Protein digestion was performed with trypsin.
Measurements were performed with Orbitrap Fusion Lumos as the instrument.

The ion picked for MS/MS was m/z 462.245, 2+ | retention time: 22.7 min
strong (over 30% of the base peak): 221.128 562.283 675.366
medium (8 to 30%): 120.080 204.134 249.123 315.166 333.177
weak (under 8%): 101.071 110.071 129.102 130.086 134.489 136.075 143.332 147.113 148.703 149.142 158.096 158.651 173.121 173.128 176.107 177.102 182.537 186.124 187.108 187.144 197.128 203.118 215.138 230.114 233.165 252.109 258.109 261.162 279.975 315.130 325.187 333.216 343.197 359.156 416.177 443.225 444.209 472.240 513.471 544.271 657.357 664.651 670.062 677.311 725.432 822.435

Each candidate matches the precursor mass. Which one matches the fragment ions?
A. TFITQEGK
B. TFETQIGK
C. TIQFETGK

TFITQEGK (A). Matched b and y fragment ions: 7 for A, 5 for B and 5 for C.

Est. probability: 0.99
Assignments: 101.071 = imm(Q), 120.080 = imm(F), 129.102 = y_1-18, 130.086 = y_1-17, 147.113 = y_1, 186.124 = y_2-18, 187.108 = y_2-17, 187.144 = int IT-28, 197.128 = int IT-18, 204.134 = y_2, 215.138 = int IT, 221.128 = a_2, 230.114 = int TQ, 249.123 = b_2, 258.109 = int QE, 315.130 = int QEG, 315.166 = y_3-18, 325.187 = int ITQ-18, 333.177 = y_3, 343.197 = int ITQ, 359.156 = int TQE, 416.177 = int TQEG, 443.225 = y_4-18, 444.209 = y_4-17, 472.240 = int ITQE, 544.271 = y_5-18, 562.283 = y_5, 657.357 = y_6-18, 675.366 = y_6, 822.435 = y_7